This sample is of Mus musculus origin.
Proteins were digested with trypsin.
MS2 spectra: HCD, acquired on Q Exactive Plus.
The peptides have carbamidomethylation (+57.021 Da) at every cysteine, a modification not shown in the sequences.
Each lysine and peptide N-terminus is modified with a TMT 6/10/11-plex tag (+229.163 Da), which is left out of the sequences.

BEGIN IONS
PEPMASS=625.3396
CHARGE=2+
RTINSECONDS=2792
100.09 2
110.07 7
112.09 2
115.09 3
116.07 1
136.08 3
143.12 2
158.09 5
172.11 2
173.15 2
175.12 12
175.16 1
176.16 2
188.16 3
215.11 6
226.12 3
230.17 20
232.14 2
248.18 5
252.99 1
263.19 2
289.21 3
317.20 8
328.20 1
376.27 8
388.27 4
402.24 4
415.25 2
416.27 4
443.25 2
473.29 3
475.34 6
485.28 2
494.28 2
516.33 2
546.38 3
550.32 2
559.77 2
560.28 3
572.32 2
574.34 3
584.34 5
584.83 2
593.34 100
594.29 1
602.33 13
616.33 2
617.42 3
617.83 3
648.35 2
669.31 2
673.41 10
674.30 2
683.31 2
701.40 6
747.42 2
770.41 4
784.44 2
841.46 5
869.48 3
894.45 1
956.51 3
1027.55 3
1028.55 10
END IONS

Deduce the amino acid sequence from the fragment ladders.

The precursor at m/z 625.3396, charge 2+, has a neutral mass of 1248.665 Da.

y series, read from the C-terminus, beginning at water plus a proton (19.018):
y1 175.12: +156.10 = R
y2 232.14: +57.02 = G
y4 402.24: +170.10 = perhaps A + V, or G + L/I (order unknown)
y6 648.35: +246.11 = perhaps M(+15.99) + V (order unknown)
Going from the last y ion to the whole peptide (MH+): 601.32 = tentatively W + W, after taking off the terminal +229.16

Series: b; read from: N-terminus; start: a proton (1.007):
b1 317.20: +316.19 = S with the terminal +229.16
b2 416.27: +99.07 = V
b3 473.29: +57.02 = G
b4 602.33: +129.04 = E
b5 701.40: +99.07 = V

b 701.40 plus y 402.24 differs from the neutral mass plus two protons by 147.04 = M(+15.99)

Together the steps give SVGEVM(ox)[gap 170.10]GR, with each open stretch written as its mass.

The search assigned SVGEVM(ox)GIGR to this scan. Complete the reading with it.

The gap of 170.10 is GI, calculated 170.106.
The whole peptide comes to 1248.670 Da, against 1248.665 measured.

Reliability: 0.99
Explained peaks: [(175.12, "y1"), (232.14, "y2"), (402.24, "y4"), (648.35, "y6"), (317.20, "b1"), (416.27, "b2"), (473.29, "b3"), (602.33, "b4"), (701.40, "b5"), (158.09, "y1-NH3"), (215.11, "y2-NH3"), (328.20, "y3-NH3"), (485.28, "y5-CH4SO"), (770.41, "y8-CH4SO"), (869.48, "y9-CH4SO"), (784.44, "b6-CH4SO"), (841.46, "b7-CH4SO"), (289.21, "a1"), (388.27, "a2"), (574.34, "a4"), (673.41, "a5"), (593.34, "p-CH4SO^2"), (616.33, "p-H2O^2"), (112.09, "imm R-NH3"), (230.17, "whole tag")]